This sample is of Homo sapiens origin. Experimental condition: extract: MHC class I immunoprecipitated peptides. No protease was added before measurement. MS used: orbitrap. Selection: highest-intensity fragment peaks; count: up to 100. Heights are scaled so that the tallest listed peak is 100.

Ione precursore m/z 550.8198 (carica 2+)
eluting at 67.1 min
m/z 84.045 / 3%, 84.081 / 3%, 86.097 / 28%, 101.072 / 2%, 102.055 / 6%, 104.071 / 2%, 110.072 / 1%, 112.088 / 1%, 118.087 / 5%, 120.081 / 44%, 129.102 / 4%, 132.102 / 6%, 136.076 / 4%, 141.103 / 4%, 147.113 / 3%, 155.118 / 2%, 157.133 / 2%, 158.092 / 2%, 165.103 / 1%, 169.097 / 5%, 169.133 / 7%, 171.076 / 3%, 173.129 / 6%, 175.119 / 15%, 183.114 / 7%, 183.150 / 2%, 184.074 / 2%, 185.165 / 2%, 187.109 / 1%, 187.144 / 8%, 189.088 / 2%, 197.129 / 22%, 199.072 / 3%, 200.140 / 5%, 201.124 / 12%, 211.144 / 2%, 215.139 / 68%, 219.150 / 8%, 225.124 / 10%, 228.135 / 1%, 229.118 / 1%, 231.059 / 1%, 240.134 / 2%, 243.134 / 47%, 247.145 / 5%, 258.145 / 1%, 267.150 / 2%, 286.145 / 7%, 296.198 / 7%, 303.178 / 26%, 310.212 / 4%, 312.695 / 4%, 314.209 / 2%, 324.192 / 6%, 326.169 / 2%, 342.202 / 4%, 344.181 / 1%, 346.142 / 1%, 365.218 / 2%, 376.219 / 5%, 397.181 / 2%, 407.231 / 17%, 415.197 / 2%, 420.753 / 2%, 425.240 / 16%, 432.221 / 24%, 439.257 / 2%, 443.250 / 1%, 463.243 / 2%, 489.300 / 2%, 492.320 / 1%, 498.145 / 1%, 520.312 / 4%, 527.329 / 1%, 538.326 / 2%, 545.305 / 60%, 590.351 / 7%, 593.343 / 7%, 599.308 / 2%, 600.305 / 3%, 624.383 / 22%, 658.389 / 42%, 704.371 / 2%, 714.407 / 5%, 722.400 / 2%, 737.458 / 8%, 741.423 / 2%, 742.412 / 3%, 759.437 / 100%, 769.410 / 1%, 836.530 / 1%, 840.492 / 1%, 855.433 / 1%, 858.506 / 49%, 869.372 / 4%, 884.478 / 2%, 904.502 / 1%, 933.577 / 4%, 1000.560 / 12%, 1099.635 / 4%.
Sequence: ELVTLIEQR - secure
PTMs: none
Precursor mass error: +1.2 ppm
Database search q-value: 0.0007
Measured neutral mass: 1099.625 Da
Fragment assignments: Imm-E-18 at 84.05, Imm-L/I at 86.10, Imm-Q at 101.07, a1 at 102.06, Imm-R-17 at 112.09, y1-17 at 158.09, int(VT-28) at 173.13, y1 at 175.12, int(VT-18) at 183.11, int(VT) at 201.12, a2 at 215.14, b2-18 at 225.12, b2 at 243.13, y2 at 303.18, a3 at 314.21, b3-18 at 324.19, b3 at 342.20, y3-17 at 415.20, y7-18(2+) at 420.75, b4-18 at 425.24, y3 at 432.22, b4 at 443.25, b5-18 at 538.33, y4 at 545.31, y5 at 658.39, y6-18 at 741.42, y6-17 at 742.41, y6 at 759.44, y7-18 at 840.49, y7 at 858.51